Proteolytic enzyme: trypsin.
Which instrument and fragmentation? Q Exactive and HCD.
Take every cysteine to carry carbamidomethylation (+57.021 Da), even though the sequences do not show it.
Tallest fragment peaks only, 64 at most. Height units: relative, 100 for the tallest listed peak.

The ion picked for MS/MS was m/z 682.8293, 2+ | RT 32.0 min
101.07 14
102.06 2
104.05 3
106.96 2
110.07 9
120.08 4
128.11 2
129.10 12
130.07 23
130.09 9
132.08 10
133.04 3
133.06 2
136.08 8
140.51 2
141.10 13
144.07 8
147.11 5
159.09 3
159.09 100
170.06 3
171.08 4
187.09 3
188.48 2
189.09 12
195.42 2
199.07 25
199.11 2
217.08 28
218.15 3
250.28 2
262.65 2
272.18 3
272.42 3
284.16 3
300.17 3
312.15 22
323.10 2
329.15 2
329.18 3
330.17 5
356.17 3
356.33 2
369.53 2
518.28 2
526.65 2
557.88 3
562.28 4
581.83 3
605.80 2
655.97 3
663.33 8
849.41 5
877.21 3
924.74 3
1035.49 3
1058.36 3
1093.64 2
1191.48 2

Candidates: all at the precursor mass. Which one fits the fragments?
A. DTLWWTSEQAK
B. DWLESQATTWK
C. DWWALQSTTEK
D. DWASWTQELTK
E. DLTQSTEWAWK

Result: A, DTLWWTSEQAK. Matched b and y ions stand at 8 for A, 1 for B, 1 for C, 1 for D and 3 for E.

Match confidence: very high, 99%
What each peak is: 101.07 is immonium Q, 102.06 is immonium E, 129.10 is y1-H2O, 130.09 is y1-NH3, 147.11 is y1, 159.09 is immonium W, 189.09 is a2, 199.07 is b2-H2O, 217.08 is b2, 218.15 is y2, 272.18 is int. LW-CO, 300.17 is int. LW, 312.15 is b3-H2O, 329.15 is int. EQA, 329.18 is y3-NH3, 330.17 is b3, 562.28 is y5, 663.33 is y6, 849.41 is y7, 1035.49 is y8